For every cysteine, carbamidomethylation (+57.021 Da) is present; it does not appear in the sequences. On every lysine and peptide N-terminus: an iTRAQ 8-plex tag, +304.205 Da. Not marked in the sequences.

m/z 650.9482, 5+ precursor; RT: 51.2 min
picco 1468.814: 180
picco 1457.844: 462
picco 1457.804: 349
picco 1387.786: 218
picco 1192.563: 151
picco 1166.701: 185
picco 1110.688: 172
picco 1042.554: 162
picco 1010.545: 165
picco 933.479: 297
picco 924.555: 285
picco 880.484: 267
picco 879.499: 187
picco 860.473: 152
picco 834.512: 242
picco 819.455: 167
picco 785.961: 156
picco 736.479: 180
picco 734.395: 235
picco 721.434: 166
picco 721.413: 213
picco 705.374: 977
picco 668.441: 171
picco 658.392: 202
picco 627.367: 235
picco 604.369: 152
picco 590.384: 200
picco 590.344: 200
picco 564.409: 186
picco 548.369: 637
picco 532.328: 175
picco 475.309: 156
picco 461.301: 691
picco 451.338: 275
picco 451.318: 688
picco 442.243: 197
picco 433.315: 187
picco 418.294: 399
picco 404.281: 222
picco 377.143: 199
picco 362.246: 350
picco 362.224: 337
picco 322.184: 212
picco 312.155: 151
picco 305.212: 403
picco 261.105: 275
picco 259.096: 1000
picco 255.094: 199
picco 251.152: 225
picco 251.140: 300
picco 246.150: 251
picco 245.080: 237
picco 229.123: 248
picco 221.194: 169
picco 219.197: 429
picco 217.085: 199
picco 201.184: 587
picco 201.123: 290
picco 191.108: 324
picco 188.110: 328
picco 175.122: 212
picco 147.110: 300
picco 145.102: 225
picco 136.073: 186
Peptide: GVEDIDEEFNDLIAASEESKK [90%]
Modified residues: only the fixed ones
Formula: C120[13C]21H228N33[15N]3O50
Precursor mass error: +0.8 ppm
Share of listed intensity explained: 25%
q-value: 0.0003
Residues whose order the peaks leave open: G1-V2, I5-D6, E7-L12, S16-K20
Annotation:
| m/z | ion |
|---|---|
| 305.212 | tag ion |
| 377.143 | int(FND) |
| 433.315 | a2+ |
| 451.318 | y1+ |
| 461.301 | b2+ |
| 590.344 | b3+ |
| 658.392 | y6++ |
| 705.374 | b4+ |
| 785.961 | y9++ |
| 933.479 | b6+ |
| 1457.844 | y8+ |

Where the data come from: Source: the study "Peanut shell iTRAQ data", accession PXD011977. Sample species: Arachis hypogaea. Conditions of this sample: run type: fraction series; material: shell; extract: high-pH reversed-phase peptide fraction; itraq channels: mixed treatment conditions. Digestion enzyme: trypsin. The spectra were recorded on TripleTOF 5600.